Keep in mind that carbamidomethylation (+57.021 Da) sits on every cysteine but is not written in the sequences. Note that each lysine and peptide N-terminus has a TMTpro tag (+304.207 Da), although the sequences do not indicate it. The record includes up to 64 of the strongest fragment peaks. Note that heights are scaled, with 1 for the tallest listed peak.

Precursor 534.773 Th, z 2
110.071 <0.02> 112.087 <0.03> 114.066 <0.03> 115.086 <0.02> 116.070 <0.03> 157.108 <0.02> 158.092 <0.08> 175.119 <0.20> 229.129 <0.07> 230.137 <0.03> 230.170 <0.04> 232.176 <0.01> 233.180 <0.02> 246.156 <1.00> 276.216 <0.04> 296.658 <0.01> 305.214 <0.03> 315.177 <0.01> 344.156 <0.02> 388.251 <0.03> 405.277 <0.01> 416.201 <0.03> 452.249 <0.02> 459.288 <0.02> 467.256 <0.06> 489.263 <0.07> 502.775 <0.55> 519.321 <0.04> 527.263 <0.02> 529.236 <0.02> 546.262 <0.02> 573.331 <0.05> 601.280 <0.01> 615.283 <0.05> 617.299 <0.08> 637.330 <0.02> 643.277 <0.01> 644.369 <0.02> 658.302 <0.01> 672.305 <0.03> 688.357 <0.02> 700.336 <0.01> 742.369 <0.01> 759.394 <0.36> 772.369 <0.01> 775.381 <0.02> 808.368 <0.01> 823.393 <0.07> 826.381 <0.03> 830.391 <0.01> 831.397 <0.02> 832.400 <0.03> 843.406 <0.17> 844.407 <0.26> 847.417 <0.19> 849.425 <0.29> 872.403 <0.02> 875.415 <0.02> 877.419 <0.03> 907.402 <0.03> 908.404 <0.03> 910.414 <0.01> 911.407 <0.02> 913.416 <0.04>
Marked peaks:
y1+	175.119
y2+	246.156
y5+	546.262
y6+	617.299
b1+	452.249
b3+	637.330
b5+	823.393
y1-H2O+	157.108
y1-NH3+	158.092
y2-NH3+	229.129
y3-NH3+	344.156
y5-NH3+	529.236
b2-CH4SO+	459.288
b3-CH4SO+	573.331
b4-CH4SO+	644.369
b5-CH4SO+	759.394
p-CH4SO++	502.775
Imm-R-NH3	112.087
cleaved tag	305.214
Candidates:
1. M[Oxidation]ANADAR - 0.99
PTMs: oxidation on M1; Calculated monoisotopic mass: 1067.5354 Da; Explained intensity: 58%; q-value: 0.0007; Organism: Homo sapiens; Measured neutral mass: 1067.531 Da; Order not shown by the fragments: A4-D5

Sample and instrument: The sample derives from Homo sapiens. Digestion was done with trypsin. MS2 spectra: HCD, acquired on Orbitrap Exploris 480.